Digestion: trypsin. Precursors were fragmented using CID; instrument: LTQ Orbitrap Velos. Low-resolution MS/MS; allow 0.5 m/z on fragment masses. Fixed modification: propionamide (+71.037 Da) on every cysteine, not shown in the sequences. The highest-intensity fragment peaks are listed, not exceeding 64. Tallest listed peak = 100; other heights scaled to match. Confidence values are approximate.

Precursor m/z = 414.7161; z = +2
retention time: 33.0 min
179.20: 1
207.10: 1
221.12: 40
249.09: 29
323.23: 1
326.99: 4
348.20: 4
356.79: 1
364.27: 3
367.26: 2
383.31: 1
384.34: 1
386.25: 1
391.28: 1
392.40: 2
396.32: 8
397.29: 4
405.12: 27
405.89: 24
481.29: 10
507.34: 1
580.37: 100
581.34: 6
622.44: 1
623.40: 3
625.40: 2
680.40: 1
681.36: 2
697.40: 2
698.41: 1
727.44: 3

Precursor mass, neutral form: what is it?
Take the m/z, subtract 1.00728, multiply what remains by 2, and you get 827.418 Da.

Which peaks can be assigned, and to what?
367.26,y3
481.29,y4
580.37,y5
727.44,y6
364.27,y6²⁺
249.09,b2
348.20,b3
221.12,a2
581.34,y5 iso1

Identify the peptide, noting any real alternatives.
#1 TFVNYGK [very high]